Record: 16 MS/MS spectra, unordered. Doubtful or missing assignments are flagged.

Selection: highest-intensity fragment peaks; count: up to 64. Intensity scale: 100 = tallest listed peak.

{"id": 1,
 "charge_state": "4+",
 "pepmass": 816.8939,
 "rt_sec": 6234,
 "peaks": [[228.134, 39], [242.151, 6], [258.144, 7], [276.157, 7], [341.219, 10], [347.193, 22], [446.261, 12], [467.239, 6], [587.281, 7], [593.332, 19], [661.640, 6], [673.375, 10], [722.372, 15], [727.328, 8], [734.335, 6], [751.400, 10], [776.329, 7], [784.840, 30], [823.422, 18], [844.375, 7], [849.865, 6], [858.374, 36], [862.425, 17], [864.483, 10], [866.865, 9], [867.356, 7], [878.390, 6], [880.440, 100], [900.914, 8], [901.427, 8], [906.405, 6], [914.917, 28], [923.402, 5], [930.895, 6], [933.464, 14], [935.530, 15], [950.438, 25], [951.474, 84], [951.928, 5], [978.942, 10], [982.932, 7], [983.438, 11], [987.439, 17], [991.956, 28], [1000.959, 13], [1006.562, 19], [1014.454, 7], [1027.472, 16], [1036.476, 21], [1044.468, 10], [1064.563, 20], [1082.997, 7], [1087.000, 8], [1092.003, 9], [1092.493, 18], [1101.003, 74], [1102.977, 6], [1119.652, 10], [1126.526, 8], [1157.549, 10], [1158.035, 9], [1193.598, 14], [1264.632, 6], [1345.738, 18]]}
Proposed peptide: LNLQSVTEQSSLDDFLATAELAGTEFVAEK + a calcium ion in place of two protons (+37.947 Da) (site open), probability 90%
Labelled peaks: 228.134 = b(2); 242.151 = int LQ; 258.144 = y(2)-H2O; 276.157 = y(2); 341.219 = b(3); 347.193 = y(3); 446.261 = y(4); 467.239 = y(9)-H2O^2+; 593.332 = y(5); 722.372 = y(6); 823.422 = y(7); 862.425 = y(8)-H2O; 880.440 = y(8); 933.464 = y(9)-H2O; 951.474 = y(9); 982.932 = y(18)^2+; 983.438 = y(18)^2+ isotope; 1064.563 = y(10); 1082.997 = y(20)^2+; 1126.526 = y(21)^2+; 1193.598 = y(11); 1264.632 = y(12)

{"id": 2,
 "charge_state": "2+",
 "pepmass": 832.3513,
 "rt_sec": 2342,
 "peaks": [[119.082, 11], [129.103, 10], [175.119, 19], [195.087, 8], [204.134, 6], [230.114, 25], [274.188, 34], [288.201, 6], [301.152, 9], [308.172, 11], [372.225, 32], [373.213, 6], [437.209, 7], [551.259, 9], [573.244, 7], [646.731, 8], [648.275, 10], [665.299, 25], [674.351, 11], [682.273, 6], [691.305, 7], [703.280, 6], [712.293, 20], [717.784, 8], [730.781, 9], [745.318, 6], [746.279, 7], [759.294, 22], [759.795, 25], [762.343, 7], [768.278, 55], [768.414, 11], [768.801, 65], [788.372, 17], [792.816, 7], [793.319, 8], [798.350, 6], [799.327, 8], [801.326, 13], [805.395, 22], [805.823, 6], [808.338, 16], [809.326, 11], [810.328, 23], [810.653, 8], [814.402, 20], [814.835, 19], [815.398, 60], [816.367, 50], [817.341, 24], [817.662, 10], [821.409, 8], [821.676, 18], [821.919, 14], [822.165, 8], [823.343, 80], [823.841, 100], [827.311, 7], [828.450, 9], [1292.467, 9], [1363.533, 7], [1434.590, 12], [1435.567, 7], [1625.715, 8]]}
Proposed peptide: TQASSSFQDSSQPAGK with a calcium ion in place of two protons (+37.947 Da); the site is not settled, probability 40%
Labelled peaks: 129.103 = y(1)-H2O; 204.134 = y(2); 230.114 = b(2); 301.152 = b(3); 372.225 = y(4); 674.351 = y(7); 682.273 = y(13)^2+; 691.305 = b(7)-H2O; 717.784 = y(14)^2+; 809.326 = y(8)-H2O; 823.343 = prec-H2O^2+; 823.841 = prec-NH3^2+; 827.311 = y(8); 1292.467 = b(12); 1363.533 = y(13); 1434.590 = y(14)

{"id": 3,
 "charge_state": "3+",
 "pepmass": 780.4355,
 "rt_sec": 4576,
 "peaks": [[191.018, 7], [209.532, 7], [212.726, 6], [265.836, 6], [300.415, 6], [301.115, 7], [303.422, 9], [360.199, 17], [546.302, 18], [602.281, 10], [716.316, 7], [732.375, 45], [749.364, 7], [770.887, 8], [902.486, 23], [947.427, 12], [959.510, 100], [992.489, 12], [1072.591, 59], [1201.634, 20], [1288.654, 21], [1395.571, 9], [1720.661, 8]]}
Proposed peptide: RIPPAIKSANSELGGIWSVGQR as its M+3 isotope, probability 80%; else RIPPAIKSAN[+0.9840]SELGGIWSVGQR as its M+2 isotope, probability 10%
The 1 Da shift has two readings: isotope or deamidation.
Labelled peaks (top candidate): 360.199 = y(3); 546.302 = y(5); 732.375 = y(6); 902.486 = y(8); 959.510 = y(9); 1072.591 = y(10); 1201.634 = y(11); 1288.654 = y(12)

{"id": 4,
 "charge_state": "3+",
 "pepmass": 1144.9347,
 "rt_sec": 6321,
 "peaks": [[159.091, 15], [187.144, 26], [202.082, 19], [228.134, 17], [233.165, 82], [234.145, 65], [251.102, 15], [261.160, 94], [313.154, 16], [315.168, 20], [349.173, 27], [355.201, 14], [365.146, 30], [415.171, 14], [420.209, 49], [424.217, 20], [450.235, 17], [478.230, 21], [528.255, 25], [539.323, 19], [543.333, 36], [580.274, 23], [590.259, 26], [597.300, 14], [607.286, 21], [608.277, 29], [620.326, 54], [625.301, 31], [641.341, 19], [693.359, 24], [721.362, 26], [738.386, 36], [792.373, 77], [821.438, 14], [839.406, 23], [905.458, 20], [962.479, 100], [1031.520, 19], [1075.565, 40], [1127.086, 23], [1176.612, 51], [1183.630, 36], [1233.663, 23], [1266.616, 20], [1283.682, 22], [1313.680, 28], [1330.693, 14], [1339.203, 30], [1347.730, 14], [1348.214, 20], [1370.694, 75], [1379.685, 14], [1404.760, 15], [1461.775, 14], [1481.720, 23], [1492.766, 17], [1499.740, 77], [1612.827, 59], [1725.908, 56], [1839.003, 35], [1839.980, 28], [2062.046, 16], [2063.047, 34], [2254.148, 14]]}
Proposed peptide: LFYSNIQTVINNWLLIEGHTIGIGDSIADSK as its M+1 isotope, probability 50%; else LFYSNIQ[+0.9840]TVINNWLLIEGHTIGIGDSIADSK, probability 35%
The 1 Da shift has two readings: isotope or deamidation.
Labelled peaks (top candidate): 159.091 = imm W; 202.082 = int SN; 228.134 = int NI; 233.165 = a(2); 234.145 = y(2); 251.102 = int YS; 261.160 = b(2); 315.168 = int SNI; 349.173 = y(3); 365.146 = int YSN; 415.171 = int NNW; 420.209 = y(4); 424.217 = b(3); 478.230 = int YSNI; 528.255 = int INNW; 597.300 = a(5); 607.286 = b(5)-H2O; 608.277 = b(5)-NH3; 620.326 = y(6); 625.301 = b(5); 721.362 = b(6)-NH3; 738.386 = b(6); 792.373 = y(8); 905.458 = y(9); 962.479 = y(10); 1075.565 = y(11); 1127.086 = y(21)^2+; 1176.612 = y(12); 1183.630 = y(22)^2+; 1283.682 = y(24)^2+; 1313.680 = y(13); 1339.203 = y(25)-NH3^2+; 1347.730 = y(25)^2+; 1370.694 = y(14); 1481.720 = y(15)-H2O; 1499.740 = y(15); 1612.827 = y(16); 1725.908 = y(17); 1839.003 = y(18)

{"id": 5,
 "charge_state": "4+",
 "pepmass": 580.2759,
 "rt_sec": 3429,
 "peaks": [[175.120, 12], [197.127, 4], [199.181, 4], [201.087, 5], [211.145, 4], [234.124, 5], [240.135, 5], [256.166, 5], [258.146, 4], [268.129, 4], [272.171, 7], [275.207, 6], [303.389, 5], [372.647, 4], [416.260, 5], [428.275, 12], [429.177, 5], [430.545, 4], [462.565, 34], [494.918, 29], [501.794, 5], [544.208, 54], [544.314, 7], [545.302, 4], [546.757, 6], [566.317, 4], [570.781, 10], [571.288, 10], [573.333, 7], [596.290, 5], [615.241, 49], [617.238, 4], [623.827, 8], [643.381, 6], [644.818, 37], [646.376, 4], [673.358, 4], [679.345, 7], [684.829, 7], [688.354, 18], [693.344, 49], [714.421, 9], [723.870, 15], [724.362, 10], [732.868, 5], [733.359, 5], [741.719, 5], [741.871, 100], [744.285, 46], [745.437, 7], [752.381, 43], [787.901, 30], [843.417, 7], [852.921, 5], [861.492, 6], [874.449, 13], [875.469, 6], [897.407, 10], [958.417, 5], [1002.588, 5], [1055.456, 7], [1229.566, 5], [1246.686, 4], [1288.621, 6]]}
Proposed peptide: M[+15.9949]LAD[-18.0106]DAEAGAEDEKEVEELKK, probability 45%; else M[+15.9949]LADD[-18.0106]AEAGAEDEKEVEELKK, probability 25%; else M[+15.9949]LADDAE[-18.0106]AGAEDEKEVEELKK, probability 15%
The fragments leave the site open.
Labelled peaks (top candidate): 197.127 = b(2)-CH4SO; 275.207 = y(2); 429.177 = b(4); 501.794 = y(8)^2+; 544.208 = b(5); 566.317 = y(9)^2+; 615.241 = b(6); 623.827 = y(10)^2+; 646.376 = y(5); 679.345 = y(11)-H2O^2+; 688.354 = y(11)^2+; 723.870 = y(12)^2+; 724.362 = y(20)^3+; 744.285 = b(7); 745.437 = y(6); 752.381 = y(13)^2+; 787.901 = y(14)^2+; 843.417 = y(15)-H2O^2+; 1002.588 = y(8)

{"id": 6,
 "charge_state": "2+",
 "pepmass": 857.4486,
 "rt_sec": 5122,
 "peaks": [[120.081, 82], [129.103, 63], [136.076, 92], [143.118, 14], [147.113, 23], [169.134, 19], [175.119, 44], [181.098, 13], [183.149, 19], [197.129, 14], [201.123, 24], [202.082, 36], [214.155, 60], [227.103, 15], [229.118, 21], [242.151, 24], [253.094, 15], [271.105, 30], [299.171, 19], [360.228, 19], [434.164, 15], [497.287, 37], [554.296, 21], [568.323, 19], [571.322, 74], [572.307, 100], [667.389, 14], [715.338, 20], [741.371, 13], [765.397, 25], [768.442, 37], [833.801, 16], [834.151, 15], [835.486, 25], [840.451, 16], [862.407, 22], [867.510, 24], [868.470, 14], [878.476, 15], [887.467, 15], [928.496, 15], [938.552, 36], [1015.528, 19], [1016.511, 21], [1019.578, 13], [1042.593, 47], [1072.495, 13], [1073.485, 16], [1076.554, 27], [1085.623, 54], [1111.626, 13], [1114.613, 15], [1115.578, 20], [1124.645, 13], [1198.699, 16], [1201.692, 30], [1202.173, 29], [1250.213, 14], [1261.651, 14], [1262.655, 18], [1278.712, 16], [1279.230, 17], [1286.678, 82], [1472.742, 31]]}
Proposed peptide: [+57.0215]-ALGEPITLFGEGPAER, probability 40%
Labelled peaks: 120.081 = imm F; 175.119 = y(1); 214.155 = a(2); 242.151 = b(2); 299.171 = b(3); 715.338 = y(7); 862.407 = y(8); 1286.678 = y(12); 1472.742 = y(14)

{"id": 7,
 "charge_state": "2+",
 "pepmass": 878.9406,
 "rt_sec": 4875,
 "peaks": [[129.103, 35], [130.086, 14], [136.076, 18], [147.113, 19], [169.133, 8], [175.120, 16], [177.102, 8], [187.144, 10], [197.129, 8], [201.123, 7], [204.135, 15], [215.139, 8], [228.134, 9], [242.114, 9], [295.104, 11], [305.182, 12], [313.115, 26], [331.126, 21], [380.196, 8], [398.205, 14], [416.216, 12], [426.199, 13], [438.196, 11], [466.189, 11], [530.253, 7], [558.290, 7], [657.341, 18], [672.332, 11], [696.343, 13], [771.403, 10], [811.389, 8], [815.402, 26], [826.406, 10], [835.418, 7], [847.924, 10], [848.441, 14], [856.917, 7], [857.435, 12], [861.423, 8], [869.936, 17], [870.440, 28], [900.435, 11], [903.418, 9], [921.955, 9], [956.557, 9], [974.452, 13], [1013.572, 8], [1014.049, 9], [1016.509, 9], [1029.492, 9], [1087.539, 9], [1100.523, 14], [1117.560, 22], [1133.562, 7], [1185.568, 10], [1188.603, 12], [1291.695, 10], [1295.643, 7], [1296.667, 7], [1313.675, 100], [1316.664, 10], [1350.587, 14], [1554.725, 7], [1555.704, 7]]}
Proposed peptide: EGGSIPVTLTFQEATGK and a sodium ion in place of a proton (+21.982 Da), position not fixed by the fragments, probability 90%
Labelled peaks: 129.103 = y(1)-H2O; 130.086 = y(1)-NH3; 147.113 = y(1); 169.133 = int PV-CO; 187.144 = int TL-CO; 197.129 = int PV; 201.123 = int SI; 204.135 = y(2); 215.139 = int TL; 305.182 = y(3); 313.115 = b(4)-H2O; 331.126 = b(4); 426.199 = b(5)-H2O; 657.341 = y(12)^2+; 869.936 = prec-H2O^2+; 870.440 = prec-H2O^2+ isotope; 903.418 = y(8); 1016.509 = y(9); 1100.523 = y(10)-NH3; 1117.560 = y(10); 1313.675 = y(12)

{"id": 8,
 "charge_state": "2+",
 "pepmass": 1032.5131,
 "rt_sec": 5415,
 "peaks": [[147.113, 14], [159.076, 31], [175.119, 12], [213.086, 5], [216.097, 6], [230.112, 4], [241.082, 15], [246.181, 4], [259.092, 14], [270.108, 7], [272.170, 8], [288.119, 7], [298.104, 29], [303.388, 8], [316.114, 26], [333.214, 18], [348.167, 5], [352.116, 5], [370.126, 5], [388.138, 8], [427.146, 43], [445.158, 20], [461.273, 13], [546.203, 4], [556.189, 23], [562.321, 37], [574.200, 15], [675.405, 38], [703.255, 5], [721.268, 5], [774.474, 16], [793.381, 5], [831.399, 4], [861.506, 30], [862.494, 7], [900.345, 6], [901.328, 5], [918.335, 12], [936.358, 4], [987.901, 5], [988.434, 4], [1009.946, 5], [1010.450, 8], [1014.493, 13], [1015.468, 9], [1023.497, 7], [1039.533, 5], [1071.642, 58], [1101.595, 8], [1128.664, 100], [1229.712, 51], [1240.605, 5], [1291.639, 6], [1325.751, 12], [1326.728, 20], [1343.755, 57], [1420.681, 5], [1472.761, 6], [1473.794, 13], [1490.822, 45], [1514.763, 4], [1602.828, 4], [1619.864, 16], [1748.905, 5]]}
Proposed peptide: [+57.0215]-EEEEFNTGPLSVLTQSVK, probability 70%
Labelled peaks: 147.113 = y(1); 159.076 = a(1); 216.097 = int NT; 230.112 = int TQ; 241.082 = int EE-H2O; 246.181 = y(2); 259.092 = int EE; 288.119 = a(2); 298.104 = b(2)-H2O; 316.114 = b(2); 333.214 = y(3); 370.126 = int EEE-H2O; 388.138 = int EEE; 427.146 = b(3)-H2O; 445.158 = b(3); 461.273 = y(4); 546.203 = a(4); 556.189 = b(4)-H2O; 562.321 = y(5); 574.200 = b(4); 675.405 = y(6); 703.255 = b(5)-H2O; 721.268 = b(5); 774.474 = y(7); 861.506 = y(8); 936.358 = b(7); 1023.497 = prec-H2O^2+; 1071.642 = y(10); 1128.664 = y(11); 1229.712 = y(12); 1325.751 = y(13)-H2O; 1326.728 = y(13)-NH3; 1343.755 = y(13); 1473.794 = y(14)-NH3; 1490.822 = y(14); 1602.828 = y(15)-NH3; 1619.864 = y(15); 1748.905 = y(16)

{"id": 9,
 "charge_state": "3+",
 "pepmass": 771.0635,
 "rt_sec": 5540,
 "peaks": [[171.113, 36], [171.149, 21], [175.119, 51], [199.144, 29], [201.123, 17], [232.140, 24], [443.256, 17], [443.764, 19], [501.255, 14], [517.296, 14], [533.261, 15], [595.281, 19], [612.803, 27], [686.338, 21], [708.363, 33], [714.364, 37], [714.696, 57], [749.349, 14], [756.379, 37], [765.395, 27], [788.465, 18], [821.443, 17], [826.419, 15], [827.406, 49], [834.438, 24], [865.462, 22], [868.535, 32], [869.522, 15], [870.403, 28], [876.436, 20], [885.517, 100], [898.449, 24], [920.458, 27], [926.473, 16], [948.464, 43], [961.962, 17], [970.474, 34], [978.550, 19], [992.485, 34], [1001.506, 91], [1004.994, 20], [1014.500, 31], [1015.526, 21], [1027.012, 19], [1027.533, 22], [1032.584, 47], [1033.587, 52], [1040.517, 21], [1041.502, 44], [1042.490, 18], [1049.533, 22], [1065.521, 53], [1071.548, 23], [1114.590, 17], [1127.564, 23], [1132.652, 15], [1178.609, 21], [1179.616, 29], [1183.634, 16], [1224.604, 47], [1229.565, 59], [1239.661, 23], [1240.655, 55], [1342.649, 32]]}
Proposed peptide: AVIGMTAGATGAFVGTPAEVALIR and a calcium ion in place of two protons (+37.947 Da), position not fixed by the fragments, probability 40%; else VGGMAQPMGRAGAPKPMGRAGSAR, probability 20%
More than one sequence is compatible with the scan.
Labelled peaks (top candidate): 171.113 = b(2); 175.119 = y(1); 714.364 = y(22)^3+; 714.696 = y(22)^3+ isotope; 765.395 = prec-NH3^3+; 920.458 = y(19)^2+; 1001.506 = b(12); 1014.500 = y(21)^2+

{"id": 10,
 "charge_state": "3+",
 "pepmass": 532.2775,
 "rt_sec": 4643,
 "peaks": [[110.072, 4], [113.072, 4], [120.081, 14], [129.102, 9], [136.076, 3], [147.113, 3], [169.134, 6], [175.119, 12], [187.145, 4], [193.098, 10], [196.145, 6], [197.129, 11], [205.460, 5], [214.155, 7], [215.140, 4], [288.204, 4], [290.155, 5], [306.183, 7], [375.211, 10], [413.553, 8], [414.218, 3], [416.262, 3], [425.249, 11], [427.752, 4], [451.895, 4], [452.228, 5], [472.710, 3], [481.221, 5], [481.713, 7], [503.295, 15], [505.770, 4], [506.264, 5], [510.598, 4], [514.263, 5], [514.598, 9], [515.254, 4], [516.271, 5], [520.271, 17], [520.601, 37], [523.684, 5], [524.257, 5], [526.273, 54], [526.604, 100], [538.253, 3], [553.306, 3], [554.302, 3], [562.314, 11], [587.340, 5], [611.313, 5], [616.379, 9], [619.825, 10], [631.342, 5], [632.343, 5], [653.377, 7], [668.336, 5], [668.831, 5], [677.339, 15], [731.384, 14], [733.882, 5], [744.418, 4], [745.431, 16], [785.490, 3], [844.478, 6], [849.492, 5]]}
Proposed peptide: no peptide assigned

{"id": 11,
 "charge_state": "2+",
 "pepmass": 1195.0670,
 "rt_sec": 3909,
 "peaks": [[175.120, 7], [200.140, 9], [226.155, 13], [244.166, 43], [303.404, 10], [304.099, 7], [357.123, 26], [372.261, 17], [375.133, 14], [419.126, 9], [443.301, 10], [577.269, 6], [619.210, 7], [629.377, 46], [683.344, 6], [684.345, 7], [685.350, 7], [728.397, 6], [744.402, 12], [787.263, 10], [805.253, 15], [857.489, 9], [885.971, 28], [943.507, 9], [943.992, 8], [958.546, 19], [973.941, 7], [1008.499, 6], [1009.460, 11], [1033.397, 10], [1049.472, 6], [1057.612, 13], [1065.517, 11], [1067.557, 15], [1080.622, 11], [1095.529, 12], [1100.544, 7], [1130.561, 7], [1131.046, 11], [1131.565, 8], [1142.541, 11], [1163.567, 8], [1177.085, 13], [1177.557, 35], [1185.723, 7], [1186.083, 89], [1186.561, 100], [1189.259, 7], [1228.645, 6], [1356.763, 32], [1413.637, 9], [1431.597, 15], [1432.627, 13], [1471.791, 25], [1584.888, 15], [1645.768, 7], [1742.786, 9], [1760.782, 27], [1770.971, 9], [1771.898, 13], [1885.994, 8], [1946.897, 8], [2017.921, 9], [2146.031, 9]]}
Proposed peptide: no reliable match

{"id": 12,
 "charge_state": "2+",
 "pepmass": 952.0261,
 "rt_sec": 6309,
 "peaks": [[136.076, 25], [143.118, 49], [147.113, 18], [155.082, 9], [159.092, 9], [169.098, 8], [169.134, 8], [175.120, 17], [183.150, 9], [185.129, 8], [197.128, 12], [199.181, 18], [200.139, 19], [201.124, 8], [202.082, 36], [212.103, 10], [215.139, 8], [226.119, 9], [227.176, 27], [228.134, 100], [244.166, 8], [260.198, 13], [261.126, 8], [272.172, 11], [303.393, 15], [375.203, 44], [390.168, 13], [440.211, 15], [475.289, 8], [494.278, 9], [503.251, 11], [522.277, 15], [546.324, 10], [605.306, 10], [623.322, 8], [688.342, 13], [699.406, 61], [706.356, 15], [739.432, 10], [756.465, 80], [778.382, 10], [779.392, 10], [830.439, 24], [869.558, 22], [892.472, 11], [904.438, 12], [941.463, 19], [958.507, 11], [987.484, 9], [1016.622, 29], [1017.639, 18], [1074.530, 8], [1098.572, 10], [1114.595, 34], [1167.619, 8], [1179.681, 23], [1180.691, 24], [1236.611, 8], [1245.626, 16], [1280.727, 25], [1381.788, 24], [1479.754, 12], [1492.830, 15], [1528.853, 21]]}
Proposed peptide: [+57.0215]-LGFFTTYFLPLANTLK, probability 75%
Labelled peaks: 136.076 = imm Y; 143.118 = a(1); 147.113 = y(1); 185.129 = int LA; 197.128 = int TL-H2O; 200.139 = a(2); 215.139 = int TL; 228.134 = b(2); 260.198 = y(2); 375.203 = b(3); 475.289 = y(4); 494.278 = a(4); 522.277 = b(4); 546.324 = y(5); 605.306 = b(5)-H2O; 623.322 = b(5); 706.356 = b(6)-H2O; 739.432 = y(7)-NH3; 756.465 = y(7); 869.558 = y(8); 1016.622 = y(9); 1179.681 = y(10); 1180.691 = y(10) isotope; 1280.727 = y(11); 1381.788 = y(12); 1528.853 = y(13)

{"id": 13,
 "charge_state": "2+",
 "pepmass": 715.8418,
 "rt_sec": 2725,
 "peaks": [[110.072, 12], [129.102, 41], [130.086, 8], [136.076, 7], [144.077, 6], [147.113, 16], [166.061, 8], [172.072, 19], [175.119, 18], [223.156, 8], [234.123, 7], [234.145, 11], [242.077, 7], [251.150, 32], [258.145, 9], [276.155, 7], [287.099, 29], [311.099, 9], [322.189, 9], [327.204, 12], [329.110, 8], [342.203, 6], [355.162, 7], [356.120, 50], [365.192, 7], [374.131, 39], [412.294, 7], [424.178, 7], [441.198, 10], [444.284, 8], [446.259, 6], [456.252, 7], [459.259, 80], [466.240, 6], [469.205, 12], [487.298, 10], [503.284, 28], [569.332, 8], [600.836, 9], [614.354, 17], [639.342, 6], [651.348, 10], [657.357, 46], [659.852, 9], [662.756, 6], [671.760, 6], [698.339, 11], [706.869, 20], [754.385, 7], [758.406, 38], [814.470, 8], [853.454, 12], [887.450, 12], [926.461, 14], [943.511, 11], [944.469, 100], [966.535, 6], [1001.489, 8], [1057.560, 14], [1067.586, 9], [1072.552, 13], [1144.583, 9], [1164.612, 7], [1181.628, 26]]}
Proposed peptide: [+57.0215]-GGDSIGETPTPGASK, probability 75%
Labelled peaks: 129.102 = y(1)-H2O; 130.086 = y(1)-NH3; 144.077 = a(2); 147.113 = y(1); 172.072 = b(2); 234.145 = y(2); 258.145 = int SIG; 287.099 = b(3); 356.120 = b(4)-H2O; 374.131 = b(4); 459.259 = y(5); 469.205 = b(5)-H2O; 639.342 = y(7)-H2O; 657.357 = y(7); 758.406 = y(8); 887.450 = y(9); 926.461 = y(10)-H2O; 944.469 = y(10); 1057.560 = y(11); 1144.583 = y(12)

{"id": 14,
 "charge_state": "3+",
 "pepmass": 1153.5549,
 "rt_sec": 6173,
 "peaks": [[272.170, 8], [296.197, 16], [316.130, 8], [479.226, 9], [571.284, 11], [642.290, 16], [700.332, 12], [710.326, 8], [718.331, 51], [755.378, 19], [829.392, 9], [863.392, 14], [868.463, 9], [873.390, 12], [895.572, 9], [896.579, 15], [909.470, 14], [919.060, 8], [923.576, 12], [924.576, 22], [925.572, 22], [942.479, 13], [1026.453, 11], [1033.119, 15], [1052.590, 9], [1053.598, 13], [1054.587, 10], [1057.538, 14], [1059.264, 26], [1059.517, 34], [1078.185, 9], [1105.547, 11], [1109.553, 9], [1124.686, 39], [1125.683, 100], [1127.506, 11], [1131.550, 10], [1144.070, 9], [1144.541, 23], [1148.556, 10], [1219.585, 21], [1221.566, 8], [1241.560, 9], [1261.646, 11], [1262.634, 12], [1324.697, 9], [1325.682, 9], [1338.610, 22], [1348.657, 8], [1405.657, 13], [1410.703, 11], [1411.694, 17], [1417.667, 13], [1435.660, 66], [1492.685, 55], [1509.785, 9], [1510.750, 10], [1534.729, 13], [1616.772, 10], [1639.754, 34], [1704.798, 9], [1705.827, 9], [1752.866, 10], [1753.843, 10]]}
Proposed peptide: VTLVDEGDLYNWEVAIFGPPNTYYEGGYFK as its M+2 isotope, probability 99%
Modified residues: none; Chemical formula: C164H226N34O49; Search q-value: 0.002
Labelled peaks: 296.197 = b(3)-H2O; 571.284 = y(5); 700.332 = y(6); 718.331 = y(12)^2+; 829.392 = b(8); 863.392 = y(7); 942.479 = b(9); 1026.453 = y(8); 1105.547 = b(10); 1127.506 = y(9); 1219.585 = b(11); 1241.560 = y(10); 1338.610 = y(11); 1405.657 = b(12); 1417.667 = y(12)-H2O; 1435.660 = y(12); 1492.685 = y(13); 1534.729 = b(13); 1616.772 = b(14)-NH3; 1639.754 = y(14); 1704.798 = b(15)

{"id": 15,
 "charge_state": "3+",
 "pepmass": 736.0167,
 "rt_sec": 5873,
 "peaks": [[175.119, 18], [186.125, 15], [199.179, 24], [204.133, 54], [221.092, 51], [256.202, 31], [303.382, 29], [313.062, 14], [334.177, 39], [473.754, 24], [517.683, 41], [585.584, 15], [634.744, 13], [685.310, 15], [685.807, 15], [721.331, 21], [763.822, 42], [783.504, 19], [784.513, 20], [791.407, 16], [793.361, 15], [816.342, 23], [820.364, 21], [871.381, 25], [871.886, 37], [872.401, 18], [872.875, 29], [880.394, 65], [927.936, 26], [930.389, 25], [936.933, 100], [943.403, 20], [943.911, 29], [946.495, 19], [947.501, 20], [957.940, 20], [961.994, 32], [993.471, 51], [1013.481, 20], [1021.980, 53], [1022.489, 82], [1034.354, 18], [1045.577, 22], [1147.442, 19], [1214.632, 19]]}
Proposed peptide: YGIIC[+71.0371]MEDLIHEIYTVGK plus a potassium ion in place of a proton (+37.956 Da), site not determined, probability 90%
Labelled peaks: 186.125 = y(2)-H2O; 204.133 = y(2); 221.092 = b(2); 334.177 = b(3); 473.754 = y(8)^2+; 763.822 = b(12)^2+; 793.361 = y(13)^2+; 820.364 = b(13)^2+; 871.381 = y(14)-H2O^2+; 871.886 = y(14)-NH3^2+; 880.394 = y(14)^2+; 927.936 = y(15)-H2O^2+; 936.933 = y(15)^2+; 943.403 = b(15)-H2O^2+; 943.911 = b(15)-H2O^2+ isotope; 946.495 = y(8); 947.501 = y(8) isotope; 993.471 = y(16)^2+; 1013.481 = y(17)-NH3^2+; 1021.980 = y(17)^2+; 1022.489 = y(17)^2+ isotope; 1034.354 = b(8); 1147.442 = b(9)

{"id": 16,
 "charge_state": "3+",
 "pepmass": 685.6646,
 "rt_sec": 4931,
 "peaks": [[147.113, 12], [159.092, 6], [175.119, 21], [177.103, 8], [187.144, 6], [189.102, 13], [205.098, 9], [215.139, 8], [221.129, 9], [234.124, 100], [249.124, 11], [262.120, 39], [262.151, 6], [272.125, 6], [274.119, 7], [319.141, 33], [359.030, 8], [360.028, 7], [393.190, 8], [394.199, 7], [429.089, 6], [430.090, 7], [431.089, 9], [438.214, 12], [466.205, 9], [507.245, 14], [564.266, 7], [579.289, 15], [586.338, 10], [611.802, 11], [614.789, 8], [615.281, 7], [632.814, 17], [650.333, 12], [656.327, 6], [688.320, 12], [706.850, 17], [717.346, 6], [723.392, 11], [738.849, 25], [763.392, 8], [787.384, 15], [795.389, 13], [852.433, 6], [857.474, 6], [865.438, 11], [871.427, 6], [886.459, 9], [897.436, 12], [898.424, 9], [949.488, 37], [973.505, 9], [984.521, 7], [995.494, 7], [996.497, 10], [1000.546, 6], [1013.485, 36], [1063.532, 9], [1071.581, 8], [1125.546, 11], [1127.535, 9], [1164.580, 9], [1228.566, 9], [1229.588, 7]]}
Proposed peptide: [+57.0215]-GFGFITFTNPEHASVAM[+15.9949]R, probability 70%
Labelled peaks: 175.119 = y(1); 177.103 = int FG-CO; 187.144 = int IT-CO; 205.098 = int FG; 215.139 = int IT; 221.129 = int TF-CO; 234.124 = a(2); 249.124 = int TF; 262.120 = b(2); 319.141 = b(3); 393.190 = y(3); 394.199 = y(7)^2+; 438.214 = a(4); 466.205 = b(4); 507.245 = y(9)^2+; 564.266 = y(10)^2+; 579.289 = b(5); 614.789 = y(11)^2+; 650.333 = y(6); 656.327 = y(12)-CH4SO^2+; 688.320 = y(12)^2+; 723.392 = y(7)-CH4SO; 738.849 = b(13)^2+; 763.392 = y(14)-CH4SO^2+; 787.384 = y(7); 795.389 = y(14)^2+; 852.433 = y(8)-CH4SO; 865.438 = y(16)-CH4SO^2+; 897.436 = y(16)^2+; 898.424 = y(8)-H2O; 949.488 = y(9)-CH4SO; 1013.485 = y(9); 1063.532 = y(10)-CH4SO; 1127.535 = y(10); 1164.580 = y(11)-CH4SO; 1228.566 = y(11)

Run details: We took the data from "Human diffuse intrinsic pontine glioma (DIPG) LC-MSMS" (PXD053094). organism=Homo sapiens. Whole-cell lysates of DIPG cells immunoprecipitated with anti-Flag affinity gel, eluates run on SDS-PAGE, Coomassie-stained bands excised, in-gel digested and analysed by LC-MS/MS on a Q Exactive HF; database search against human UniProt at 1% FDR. Sample details: material: anti-Flag immunoprecipitate from whole-cell lysate; extract: Flag affinity pull-down, SDS-PAGE gel bands. Proteins were subjected to digestion with trypsin. Spectra from Q Exactive HF, fragmentation method HCD.